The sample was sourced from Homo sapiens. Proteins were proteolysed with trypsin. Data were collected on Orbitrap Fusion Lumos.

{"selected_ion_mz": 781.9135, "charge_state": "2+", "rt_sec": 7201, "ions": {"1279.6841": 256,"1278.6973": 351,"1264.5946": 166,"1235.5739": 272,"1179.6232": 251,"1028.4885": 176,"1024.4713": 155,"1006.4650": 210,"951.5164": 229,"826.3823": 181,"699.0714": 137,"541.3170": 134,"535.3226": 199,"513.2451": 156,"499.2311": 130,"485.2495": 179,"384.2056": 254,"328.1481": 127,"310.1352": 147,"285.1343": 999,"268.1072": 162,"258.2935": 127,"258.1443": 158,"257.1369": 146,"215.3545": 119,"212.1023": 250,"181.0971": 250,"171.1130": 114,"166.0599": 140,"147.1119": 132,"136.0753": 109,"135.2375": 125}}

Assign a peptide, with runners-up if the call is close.
FHVDISLTDFIQK (confidence 0.99)

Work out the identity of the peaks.
147.11 -> y1, 257.14 -> a2, 258.14 -> y2-NH3, 285.13 -> b2, 384.21 -> b3, 499.23 -> b4, 535.32 -> y4, 951.52 -> y8, 1028.49 -> b9, 1179.62 -> y10, 1278.70 -> y11

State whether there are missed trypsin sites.
Missed cleavages: none.

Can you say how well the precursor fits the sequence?
The mass error is -1.0 ppm, as the calculated m/z is 781.9143.

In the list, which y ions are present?
y1, y4, y8, y10 and y11.

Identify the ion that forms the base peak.
At m/z 285.1343: b2, corresponding to the first 2 residues (FH), charge 1+.